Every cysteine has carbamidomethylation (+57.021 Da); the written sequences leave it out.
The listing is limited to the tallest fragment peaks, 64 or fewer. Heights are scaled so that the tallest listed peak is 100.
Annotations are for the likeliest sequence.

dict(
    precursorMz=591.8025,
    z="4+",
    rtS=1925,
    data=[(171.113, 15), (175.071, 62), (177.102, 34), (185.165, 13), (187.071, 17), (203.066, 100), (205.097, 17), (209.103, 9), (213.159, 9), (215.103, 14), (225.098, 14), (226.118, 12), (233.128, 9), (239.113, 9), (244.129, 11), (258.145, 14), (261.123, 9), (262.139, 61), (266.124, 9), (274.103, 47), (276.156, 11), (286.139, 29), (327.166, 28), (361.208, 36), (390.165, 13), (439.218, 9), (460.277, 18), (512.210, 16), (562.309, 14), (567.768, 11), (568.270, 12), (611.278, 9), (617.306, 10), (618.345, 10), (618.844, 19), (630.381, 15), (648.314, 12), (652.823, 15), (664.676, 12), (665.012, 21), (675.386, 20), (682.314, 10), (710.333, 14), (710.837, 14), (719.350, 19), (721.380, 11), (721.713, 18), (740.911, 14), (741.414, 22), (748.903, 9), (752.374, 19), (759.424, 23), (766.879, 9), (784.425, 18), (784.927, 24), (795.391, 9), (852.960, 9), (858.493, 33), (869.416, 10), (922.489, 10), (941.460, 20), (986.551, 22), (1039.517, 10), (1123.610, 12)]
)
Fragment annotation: 262.139 is y2, 361.208 is y3, 460.277 is y4, 630.381 is y6, 759.424 is y7, 858.493 is y8, 986.551 is y9, 1123.610 is y10, 562.309 is y10^2+, 740.911 is y13^2+, 784.425 is y14^2+, 852.960 is y15^2+, 664.676 is y18^3+, 721.380 is y20^3+, 203.066 is b2, 274.103 is b3, 244.129 is y2-18, 741.414 is y7-18, 390.165 is b8-18^2+, 175.071 is a2, 171.113 is int(AV), 185.165 is int(LV-28), 187.071 is int(DA), 213.159 is int(LV), 215.103 is int(VD), 225.098 is int(HS), 239.113 is int(TH), 266.124 is int(HQ), 286.139 is int(DAV), 665.012 is y18^3+ isotope, 721.713 is y20^3+ isotope, 784.927 is y14^2+ isotope
Matches:
  SDAVDATHSPIFHQVEGLVVDK - confident, 99%
Mods: none
Elemental formula: C104H162N28O35
Monoisotopic mass: 2363.1757 Da
Bonds covered: 14 of 21
From protein: Phenylalanine--tRNA ligase alpha subunit (pheS, A3DBX6)
Probably mixed in: HAYIYALPYEIYEK (3+, m/z 591.64): 209.103 is b2, 276.156 is y2, 439.218 is y3, 648.314 is b5, 719.350 is b6, 941.460 is y7

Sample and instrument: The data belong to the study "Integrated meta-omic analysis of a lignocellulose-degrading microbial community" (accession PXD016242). Experimental condition: organism: SEM1b microbial consortium (Ruminiclostridium thermocellum, Coprothermobacter proteolyticus, Methanothermobacter thermautotrophicus and others); material: cells from culture; medium: spruce cellulose medium; time: 13 h. The sample was digested using trypsin. Acquisition: HCD on Q Exactive.